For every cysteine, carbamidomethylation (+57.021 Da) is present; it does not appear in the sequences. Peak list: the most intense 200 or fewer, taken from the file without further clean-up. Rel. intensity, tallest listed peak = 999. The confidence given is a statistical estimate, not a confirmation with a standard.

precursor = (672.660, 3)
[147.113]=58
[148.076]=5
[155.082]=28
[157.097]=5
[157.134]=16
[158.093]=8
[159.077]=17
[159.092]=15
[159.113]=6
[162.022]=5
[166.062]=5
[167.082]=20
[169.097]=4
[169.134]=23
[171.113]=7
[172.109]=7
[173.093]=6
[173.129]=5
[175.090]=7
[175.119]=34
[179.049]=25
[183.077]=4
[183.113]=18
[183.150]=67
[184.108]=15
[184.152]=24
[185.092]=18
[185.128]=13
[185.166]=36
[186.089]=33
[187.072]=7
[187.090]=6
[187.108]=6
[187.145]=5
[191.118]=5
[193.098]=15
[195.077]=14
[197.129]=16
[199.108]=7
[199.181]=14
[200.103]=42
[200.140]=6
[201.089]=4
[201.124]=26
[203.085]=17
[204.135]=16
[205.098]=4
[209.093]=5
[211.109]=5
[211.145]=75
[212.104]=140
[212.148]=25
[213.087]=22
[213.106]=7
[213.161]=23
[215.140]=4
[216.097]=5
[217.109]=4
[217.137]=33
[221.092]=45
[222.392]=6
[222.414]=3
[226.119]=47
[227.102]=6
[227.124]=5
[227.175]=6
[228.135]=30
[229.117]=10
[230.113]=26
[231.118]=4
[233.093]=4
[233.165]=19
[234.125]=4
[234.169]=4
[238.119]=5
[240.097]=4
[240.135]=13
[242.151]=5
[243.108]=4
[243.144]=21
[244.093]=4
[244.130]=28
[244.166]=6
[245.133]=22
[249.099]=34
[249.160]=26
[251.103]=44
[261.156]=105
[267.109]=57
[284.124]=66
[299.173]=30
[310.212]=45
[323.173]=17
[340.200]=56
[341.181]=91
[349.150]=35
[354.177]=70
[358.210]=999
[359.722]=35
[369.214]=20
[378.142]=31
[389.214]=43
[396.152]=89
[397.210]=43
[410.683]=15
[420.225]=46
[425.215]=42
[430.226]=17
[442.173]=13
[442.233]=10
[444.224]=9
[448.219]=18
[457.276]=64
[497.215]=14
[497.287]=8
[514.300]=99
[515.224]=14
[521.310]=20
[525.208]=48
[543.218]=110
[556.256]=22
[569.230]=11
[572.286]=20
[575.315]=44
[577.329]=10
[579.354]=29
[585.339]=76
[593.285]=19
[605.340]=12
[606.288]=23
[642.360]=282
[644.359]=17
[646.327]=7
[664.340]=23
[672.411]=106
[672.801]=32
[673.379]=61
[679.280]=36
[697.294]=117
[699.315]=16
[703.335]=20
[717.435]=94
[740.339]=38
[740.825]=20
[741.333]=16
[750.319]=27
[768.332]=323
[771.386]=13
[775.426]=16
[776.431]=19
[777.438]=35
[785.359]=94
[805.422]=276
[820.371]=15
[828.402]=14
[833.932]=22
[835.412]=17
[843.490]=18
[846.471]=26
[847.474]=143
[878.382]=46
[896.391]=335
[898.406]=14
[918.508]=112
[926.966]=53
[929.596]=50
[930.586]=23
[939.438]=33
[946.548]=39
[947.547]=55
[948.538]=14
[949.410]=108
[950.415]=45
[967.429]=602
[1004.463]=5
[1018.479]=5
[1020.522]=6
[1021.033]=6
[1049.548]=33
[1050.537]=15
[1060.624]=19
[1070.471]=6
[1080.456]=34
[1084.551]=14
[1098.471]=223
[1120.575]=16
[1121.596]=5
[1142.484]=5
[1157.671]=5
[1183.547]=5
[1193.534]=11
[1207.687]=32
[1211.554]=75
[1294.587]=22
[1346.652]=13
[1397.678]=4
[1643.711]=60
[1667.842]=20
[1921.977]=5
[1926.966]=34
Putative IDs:
1) EHEFPGAQAMLYGAGVPNK 99%
PTMs: none | Share of listed intensity explained: 66% | Bonds covered: 16 of 18 | Source protein: dihydroxy-acid dehydratase (SMACR_02039, A0A8S8ZSF6) | Measured neutral mass: 2014.958 Da
Identified fragments:
| m/z | ion |
|---|---|
| 147.113 | y1 |
| 261.156 | y2 |
| 358.210 | y3 |
| 457.276 | y4 |
| 514.300 | y5 |
| 585.339 | y6 |
| 642.360 | y7 |
| 805.422 | y8 |
| 918.508 | y9 |
| 1049.548 | y10 |
| 1120.575 | y11 |
| 267.109 | b2 |
| 396.152 | b3 |
| 543.218 | b4 |
| 697.294 | b6 |
| 349.150 | b6++ |
| 768.332 | b7 |
| 896.391 | b8 |
| 967.429 | b9 |
| 1098.471 | b10 |
| 1211.554 | b11 |
| 243.144 | y2-H2O |
| 244.130 | y2-NH3 |
| 340.200 | y3-H2O |
| 341.181 | y3-NH3 |
| 249.099 | b2-H2O |
| 378.142 | b3-H2O |
| 525.208 | b4-H2O |
| 679.280 | b6-H2O |
| 750.319 | b7-H2O |
| 878.382 | b8-H2O |
| 949.410 | b9-H2O |
| 1080.456 | b10-H2O |
| 1193.534 | b11-H2O |
| 515.224 | a4 |
| 740.339 | a7 |
| 939.438 | a9 |
| 1070.471 | a10 |
| 155.082 | int PG |
| 157.097 | int GV |
| 169.134 | int VP-CO |
| 172.109 | int AQ-CO |
| 175.090 | int AM-CO |
| 184.108 | int PN-CO |
| 186.089 | int GAG |
| 193.098 | int YG-CO |
| 197.129 | int VP |
| 200.103 | int AQ |
| 203.085 | int AM |
| 212.104 | int PN |
| 217.137 | int ML-CO |
| 221.092 | int YG |
| 226.119 | int PGA |
| 228.135 | int AGV |
| 245.133 | int ML |
| 354.177 | int PGAQ |
| 425.215 | int PGAQA |
| 556.256 | int PGAQAM |
| 187.090 | int GAG iso1 |
| 213.106 | int PN iso1 |
| 227.124 | int PGA iso1 |
| 950.415 | b9-H2O iso1 |

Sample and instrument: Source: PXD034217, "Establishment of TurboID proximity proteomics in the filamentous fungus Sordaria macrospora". Source organism: Sordaria macrospora. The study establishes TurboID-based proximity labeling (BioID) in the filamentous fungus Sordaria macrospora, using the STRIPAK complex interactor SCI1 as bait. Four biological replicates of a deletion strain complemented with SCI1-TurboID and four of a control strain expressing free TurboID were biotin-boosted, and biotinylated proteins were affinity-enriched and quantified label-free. Recorded for this sample: material: mycelium; medium: Sordaria Westergaard's medium with 50 nM biotin and 40 mg/L arginine; time: 4 days growth; treatment: biotin boost 10 µM, 30 min; extract: biotin affinity purification (Strep-Tactin). The digestion used trypsin. The peptides were measured on Q Exactive HF. Charge deconvolution was applied to those fragments whose charge was readable.